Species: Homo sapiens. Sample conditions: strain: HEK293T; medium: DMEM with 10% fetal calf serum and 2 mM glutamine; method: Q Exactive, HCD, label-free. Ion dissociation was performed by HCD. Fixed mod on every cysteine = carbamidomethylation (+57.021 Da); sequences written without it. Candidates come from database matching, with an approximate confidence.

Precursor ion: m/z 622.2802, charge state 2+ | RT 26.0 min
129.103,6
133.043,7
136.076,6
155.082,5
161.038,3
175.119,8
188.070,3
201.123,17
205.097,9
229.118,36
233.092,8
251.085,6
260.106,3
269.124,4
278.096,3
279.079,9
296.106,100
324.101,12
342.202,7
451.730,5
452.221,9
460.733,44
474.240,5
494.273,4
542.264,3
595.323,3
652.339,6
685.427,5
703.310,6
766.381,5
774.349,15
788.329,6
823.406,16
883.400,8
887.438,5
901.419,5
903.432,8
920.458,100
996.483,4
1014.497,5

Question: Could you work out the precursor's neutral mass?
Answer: Applying (m/z − 1.00728) × 2 yields 1242.546 Da.

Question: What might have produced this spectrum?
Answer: CYPGNGTGYVR
Probability correct: 99%

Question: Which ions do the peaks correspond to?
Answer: a2 (296.106) | y9 (920.458) | y9(2+) (460.733) | y8 (823.406) | b2 (324.101) | y9-NH3(2+) (452.221) | y1 (175.119) | y9-NH3 (903.432) | a1 (133.043) | y6 (652.339) | Imm-Y (136.076) | y7 (766.381) | y9-H2O(2+) (451.730) | int PG (155.082) | int PGN (269.124) | y4 (494.273) | y10(2+) (542.264) | y5 (595.323)

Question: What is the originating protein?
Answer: Egl nine homolog 1 (EGLN1, Q9GZT9), residues 302 to 312; number of other genes with the same peptide: 1.